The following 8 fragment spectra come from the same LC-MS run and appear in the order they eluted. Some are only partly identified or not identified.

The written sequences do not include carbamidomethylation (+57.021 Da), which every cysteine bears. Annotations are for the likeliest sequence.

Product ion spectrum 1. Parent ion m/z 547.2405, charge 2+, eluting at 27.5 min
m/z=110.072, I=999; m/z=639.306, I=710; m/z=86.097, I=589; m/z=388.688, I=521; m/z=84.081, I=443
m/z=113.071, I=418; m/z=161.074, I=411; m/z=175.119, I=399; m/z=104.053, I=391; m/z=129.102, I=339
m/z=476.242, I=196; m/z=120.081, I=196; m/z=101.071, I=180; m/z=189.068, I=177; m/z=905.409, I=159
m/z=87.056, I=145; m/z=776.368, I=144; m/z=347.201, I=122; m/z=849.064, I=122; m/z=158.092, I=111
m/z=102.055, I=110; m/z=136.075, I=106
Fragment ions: 102.055 [imm E], 104.053 [imm M], 110.072 [imm H], 136.075 [imm Y], 158.092 [y1-NH3], 161.074 [a2], 175.119 [y1], 189.068 [b2], 347.201 [y3], 388.688 [y6(2+)], 476.242 [y4], 639.306 [y5], 776.368 [y6], 905.409 [y7]
Best hit: GMEHYETAR, probability 99%
Precursor mass error: +0.6 ppm; Neutral mass: 1092.466 Da

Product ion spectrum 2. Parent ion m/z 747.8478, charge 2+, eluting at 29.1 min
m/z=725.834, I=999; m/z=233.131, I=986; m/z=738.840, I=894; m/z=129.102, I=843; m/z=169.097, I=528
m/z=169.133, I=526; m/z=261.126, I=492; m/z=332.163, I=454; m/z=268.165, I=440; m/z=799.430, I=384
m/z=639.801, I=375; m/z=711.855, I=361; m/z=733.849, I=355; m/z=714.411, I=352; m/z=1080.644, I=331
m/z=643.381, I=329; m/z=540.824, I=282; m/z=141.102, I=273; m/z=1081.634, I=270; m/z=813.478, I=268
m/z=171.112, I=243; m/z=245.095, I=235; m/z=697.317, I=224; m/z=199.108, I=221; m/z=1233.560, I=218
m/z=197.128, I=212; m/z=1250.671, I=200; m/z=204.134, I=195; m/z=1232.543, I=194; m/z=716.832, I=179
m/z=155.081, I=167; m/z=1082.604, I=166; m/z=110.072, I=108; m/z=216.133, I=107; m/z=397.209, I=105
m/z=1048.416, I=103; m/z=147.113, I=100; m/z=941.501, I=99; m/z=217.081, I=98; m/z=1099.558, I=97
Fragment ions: 110.072 [imm H], 129.102 [y1-H2O], 147.113 [y1], 197.128 [b2-CH4SO], 233.131 [a2], 261.126 [b2], 268.165 [b3-CH4SO], 332.163 [b3]
Best hit: M(ox)IAIDDEYHQNK as its M+2 isotope, probability 65%
Neutral mass: 1493.681 Da (M+2 peak)

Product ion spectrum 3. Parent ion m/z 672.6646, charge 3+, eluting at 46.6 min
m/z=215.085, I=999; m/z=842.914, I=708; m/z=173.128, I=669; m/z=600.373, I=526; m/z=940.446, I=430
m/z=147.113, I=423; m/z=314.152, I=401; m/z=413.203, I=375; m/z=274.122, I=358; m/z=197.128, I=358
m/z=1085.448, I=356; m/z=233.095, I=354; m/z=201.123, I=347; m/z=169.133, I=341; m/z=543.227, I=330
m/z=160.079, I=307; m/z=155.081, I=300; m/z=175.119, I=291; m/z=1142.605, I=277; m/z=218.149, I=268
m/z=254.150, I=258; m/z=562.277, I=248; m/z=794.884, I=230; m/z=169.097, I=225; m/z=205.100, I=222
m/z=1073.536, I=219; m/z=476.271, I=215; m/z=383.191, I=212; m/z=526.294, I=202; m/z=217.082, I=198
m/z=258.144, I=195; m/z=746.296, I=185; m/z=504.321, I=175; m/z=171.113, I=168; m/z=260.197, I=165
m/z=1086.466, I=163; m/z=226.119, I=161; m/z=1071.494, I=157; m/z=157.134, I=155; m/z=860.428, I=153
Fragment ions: 147.113 [y1], 201.123 [y2-NH3], 205.100 [a2], 215.085 [b2-H2O], 218.149 [y2], 233.095 [b2], 254.150 [int. VPG], 314.152 [b3-H2O], 383.191 [int. PGVE], 543.227 [int. PGVEC], 562.277 [y16(3+)], 600.373 [y6], 842.914 [y16(2+)], 1086.466 [b10], 1142.605 [y11]
Best hit: MTVPGVECPDKSDPATIAK, probability 90%
Precursor mass error: +0.8 ppm; Neutral mass: 2014.972 Da

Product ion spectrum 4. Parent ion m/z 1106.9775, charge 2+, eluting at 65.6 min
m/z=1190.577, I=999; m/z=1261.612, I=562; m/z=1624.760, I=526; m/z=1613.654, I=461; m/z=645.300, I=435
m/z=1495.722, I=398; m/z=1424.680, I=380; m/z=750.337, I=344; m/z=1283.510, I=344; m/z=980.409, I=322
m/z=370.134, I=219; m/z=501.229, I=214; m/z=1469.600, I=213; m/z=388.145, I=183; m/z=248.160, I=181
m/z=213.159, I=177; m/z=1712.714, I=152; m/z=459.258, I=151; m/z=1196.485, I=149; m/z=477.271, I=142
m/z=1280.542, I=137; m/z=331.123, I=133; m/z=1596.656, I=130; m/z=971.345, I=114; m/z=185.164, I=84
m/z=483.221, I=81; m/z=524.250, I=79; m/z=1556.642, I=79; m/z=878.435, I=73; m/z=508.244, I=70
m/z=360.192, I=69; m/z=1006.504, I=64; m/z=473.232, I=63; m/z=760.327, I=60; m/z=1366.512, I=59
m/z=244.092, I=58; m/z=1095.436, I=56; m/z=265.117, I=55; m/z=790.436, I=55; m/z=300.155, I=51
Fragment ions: 185.164 [int. IV-CO], 213.159 [int. IV], 244.092 [int. GAD], 248.160 [y2], 300.155 [int. ADI], 331.123 [int. SGAD], 370.134 [b5-H2O], 388.145 [b5], 473.232 [a6], 483.221 [b6-H2O], 501.229 [b6], 508.244 [y4], 645.300 [y5], 760.327 [y6], 980.409 [y8], 1095.436 [y9], 1196.485 [y10], 1283.510 [y11], 1469.600 [y12], 1556.642 [y13], 1613.654 [y14], 1712.714 [y15]
Best hit: GSGADIVGSWSTDGYDHMESK(me), probability 70%; alternatively GSGADIVGSWSTDGYDHME(me)SK, probability 10%
Too few site-determining ions to place the modification firmly.
Neutral mass: 2211.940 Da

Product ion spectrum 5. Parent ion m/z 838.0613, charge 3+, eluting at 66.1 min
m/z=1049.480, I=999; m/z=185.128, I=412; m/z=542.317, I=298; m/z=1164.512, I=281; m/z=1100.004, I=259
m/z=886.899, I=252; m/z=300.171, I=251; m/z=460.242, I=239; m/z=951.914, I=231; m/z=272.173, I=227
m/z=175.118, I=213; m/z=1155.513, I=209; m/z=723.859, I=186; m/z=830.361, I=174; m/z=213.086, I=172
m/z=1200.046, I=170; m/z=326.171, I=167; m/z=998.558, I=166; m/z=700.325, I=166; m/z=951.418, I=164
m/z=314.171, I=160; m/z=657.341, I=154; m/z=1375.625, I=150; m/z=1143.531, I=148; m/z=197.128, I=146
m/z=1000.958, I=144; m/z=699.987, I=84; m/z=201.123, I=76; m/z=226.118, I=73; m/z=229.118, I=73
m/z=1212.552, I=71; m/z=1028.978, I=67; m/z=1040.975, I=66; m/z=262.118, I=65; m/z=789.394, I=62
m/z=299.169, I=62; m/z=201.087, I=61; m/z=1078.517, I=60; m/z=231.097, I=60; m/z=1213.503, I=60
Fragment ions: 175.118 [y1], 185.128 [b2], 197.128 [int. PV], 201.087 [int. AE], 201.123 [int. VE-CO], 213.086 [int. ET-H2O], 229.118 [int. VE], 231.097 [int. ET], 272.173 [y2], 314.171 [b3], 326.171 [int. PVE], 542.317 [y4], 657.341 [y5], 830.361 [y13(2+)], 886.899 [y14(2+)], 951.418 [y15(2+)], 951.914 [y15(2+) 13C], 1000.958 [y16(2+)], 1040.975 [y17-NH3(2+)], 1049.480 [y17(2+)], 1100.004 [y18(2+)], 1143.531 [y9], 1155.513 [y19-H2O(2+)], 1200.046 [y20(2+)]
Best hit: LAETPVELEEEEEEVD(me)DNRPR, probability 20%; alternatively LAETPVELEEEEE(me)EVDDNRPR, probability 15%; alternatively LAETPVELEEEEEE(me)VDDNRPR, probability 15%; alternatively LAETPVELE(me)EEEEEVDDNRPR, probability 5%
Too few site-determining ions to place the modification firmly.
Neutral mass: 2511.162 Da

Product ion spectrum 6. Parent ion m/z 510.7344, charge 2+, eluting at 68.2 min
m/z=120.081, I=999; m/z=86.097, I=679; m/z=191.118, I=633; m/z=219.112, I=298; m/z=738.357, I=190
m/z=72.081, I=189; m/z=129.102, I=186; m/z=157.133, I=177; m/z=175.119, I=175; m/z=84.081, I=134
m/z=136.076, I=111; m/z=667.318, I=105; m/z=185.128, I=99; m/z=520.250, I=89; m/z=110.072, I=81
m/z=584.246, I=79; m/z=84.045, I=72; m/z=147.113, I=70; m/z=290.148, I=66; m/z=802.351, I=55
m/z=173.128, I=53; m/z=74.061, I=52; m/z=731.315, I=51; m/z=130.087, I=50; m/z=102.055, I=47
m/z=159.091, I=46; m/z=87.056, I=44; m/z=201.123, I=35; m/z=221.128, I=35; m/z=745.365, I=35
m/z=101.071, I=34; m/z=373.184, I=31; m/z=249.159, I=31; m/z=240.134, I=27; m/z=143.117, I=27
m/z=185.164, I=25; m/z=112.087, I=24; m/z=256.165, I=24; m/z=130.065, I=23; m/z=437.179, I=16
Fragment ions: 112.087 [imm R-NH3], 120.081 [imm F], 175.119 [y1], 191.118 [a2], 219.112 [b2], 290.148 [b3], 373.184 [y3-CH4SO], 437.179 [y3], 520.250 [y4-CH4SO], 584.246 [y4], 667.318 [y5-CH4SO], 731.315 [b6], 738.357 [y6-CH4SO], 802.351 [y6]
Best hit: AFAFFM(ox)DR, probability 99%
Precursor mass error: +0.7 ppm; Neutral mass: 1019.454 Da

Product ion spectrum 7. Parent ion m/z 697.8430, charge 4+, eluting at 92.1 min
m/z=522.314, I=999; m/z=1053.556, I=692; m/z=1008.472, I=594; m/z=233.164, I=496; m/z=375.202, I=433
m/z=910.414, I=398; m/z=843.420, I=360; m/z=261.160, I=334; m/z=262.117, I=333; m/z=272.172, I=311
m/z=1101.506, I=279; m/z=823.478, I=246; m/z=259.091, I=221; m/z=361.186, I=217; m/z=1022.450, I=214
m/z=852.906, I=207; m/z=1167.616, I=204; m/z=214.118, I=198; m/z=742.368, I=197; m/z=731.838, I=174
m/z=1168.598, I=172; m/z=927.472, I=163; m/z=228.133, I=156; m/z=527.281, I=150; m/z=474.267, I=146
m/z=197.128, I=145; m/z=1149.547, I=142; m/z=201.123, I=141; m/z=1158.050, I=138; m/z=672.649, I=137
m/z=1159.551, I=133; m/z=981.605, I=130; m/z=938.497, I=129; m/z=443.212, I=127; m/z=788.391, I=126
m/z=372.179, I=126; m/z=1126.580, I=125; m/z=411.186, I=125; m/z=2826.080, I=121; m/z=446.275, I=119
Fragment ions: -
Best hit: unassigned
Neutral mass: 2787.343 Da

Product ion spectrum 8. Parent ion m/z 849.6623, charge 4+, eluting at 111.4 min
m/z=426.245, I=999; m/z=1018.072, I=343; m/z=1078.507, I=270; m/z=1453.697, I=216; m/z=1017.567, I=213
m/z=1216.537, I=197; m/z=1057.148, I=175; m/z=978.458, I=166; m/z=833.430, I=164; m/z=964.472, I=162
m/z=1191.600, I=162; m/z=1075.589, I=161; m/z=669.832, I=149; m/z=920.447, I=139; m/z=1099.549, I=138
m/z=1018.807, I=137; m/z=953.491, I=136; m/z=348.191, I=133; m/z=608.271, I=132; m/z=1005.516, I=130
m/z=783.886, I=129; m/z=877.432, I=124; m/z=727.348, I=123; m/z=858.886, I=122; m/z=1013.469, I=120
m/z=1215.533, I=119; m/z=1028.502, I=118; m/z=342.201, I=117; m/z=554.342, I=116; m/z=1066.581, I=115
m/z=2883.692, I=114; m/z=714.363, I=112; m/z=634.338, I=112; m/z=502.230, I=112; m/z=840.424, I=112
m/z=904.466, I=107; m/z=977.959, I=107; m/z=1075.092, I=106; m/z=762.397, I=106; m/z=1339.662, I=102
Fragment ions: 342.201 [b3], 426.245 [y4], 502.230 [int. DCLL], 554.342 [y5], 669.832 [y11(2+)], 714.363 [y6], 727.348 [y12(2+)], 783.886 [y13(2+)], 840.424 [y14(2+)], 858.886 [b14(2+)], 877.432 [y7], 920.447 [y15(2+)], 964.472 [y8], 977.959 [y16(2+)], 978.458 [y16(2+) 13C], 1018.807 [y25(3+)], 1057.148 [y26(3+)], 1078.507 [y9], 1191.600 [y10], 1453.697 [y12]
Best hit: ILDPNDK(me3)SECQVDCLLDFLNSYCKPPGR, probability 80%
Neutral mass: 3394.620 Da

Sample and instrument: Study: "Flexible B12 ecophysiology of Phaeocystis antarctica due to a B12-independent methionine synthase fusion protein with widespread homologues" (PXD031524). Organism of origin: Phaeocystis antarctica. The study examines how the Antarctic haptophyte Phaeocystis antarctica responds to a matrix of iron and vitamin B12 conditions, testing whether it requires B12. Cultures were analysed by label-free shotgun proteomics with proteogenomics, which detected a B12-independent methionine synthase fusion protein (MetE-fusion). The protein sample was treated with trypsin for digestion. Recorded on Q Exactive.